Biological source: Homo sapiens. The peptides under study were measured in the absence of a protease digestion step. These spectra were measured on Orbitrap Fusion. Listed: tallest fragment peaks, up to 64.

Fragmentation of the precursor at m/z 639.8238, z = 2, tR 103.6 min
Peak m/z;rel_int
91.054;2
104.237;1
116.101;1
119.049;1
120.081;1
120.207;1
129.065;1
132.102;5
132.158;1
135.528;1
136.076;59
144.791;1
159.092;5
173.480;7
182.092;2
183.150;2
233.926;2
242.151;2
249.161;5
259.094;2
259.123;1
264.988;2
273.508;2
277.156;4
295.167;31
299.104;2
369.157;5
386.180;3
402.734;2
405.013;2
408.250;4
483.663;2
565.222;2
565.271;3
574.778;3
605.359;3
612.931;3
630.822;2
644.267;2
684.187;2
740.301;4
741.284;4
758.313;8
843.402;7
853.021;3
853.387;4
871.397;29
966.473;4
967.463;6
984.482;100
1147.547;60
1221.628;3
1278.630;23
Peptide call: QAWEEGGILYL - firm
Mods: none
Monoisotopic mass: 1277.6292 Da
Precursor error: +3.0 ppm
Explained intensity: 80%
Bonds covered: 6 of 10
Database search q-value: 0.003
Protein: Membrane-associated tyrosine- and threonine-specific cdc2-inhibitory kinase (PKMYT1, Q99640)
Residues: 175-185
Organism: Homo sapiens
Measured neutral mass: 1277.633 Da
Marked peaks:
| m/z | ion |
|---|---|
| 132.102 | y1 |
| 136.076 | immonium Y |
| 159.092 | immonium W |
| 182.092 | b2-H2O |
| 259.094 | EE internal |
| 277.156 | y2-H2O |
| 295.167 | y2 |
| 369.157 | b3-NH3 |
| 386.180 | b3 |
| 408.250 | y3 |
| 630.822 | parent-H2O++ |
| 644.267 | b5 |
| 740.301 | b7-H2O |
| 741.284 | b7-NH3 |
| 758.313 | b7 |
| 843.402 | a8 |
| 853.387 | b8-H2O |
| 871.397 | b8 |
| 966.473 | b9-H2O |
| 967.463 | b9-NH3 |
| 984.482 | b9 |
| 1147.547 | b10 |